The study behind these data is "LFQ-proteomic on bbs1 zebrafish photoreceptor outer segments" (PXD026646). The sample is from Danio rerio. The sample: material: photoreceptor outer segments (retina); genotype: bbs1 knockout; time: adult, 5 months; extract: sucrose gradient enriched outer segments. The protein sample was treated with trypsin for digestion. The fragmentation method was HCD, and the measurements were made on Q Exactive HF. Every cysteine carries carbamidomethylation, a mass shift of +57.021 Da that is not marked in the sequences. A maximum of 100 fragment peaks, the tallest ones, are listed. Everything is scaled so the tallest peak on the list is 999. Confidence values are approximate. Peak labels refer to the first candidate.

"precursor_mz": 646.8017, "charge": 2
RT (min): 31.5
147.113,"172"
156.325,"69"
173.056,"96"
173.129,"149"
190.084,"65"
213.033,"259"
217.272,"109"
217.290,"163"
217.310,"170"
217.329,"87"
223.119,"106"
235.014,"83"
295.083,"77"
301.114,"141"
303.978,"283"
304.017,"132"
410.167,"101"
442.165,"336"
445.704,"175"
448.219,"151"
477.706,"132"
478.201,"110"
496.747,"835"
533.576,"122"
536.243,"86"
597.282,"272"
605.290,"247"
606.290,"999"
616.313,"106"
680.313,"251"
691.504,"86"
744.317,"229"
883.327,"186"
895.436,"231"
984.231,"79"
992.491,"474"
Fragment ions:
147.113: y1
173.056: b2
301.114: b3
448.219: y8 2+
496.747: y9 2+
895.436: y8
992.491: y9
Shortlist:
1. DGQPPYVTCGAK - probable
Modifications: only the fixed ones
Formula: C55H85N15O19S
Mass error: +1.7 ppm
Intensity explained: 29%
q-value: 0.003
Protein: Sodium/potassium-transporting ATPase subunit beta (atp1b2b, Q90Z34)
Neutral mass: 1291.589 Da
Order taken from the database: D1-G2, P5-A11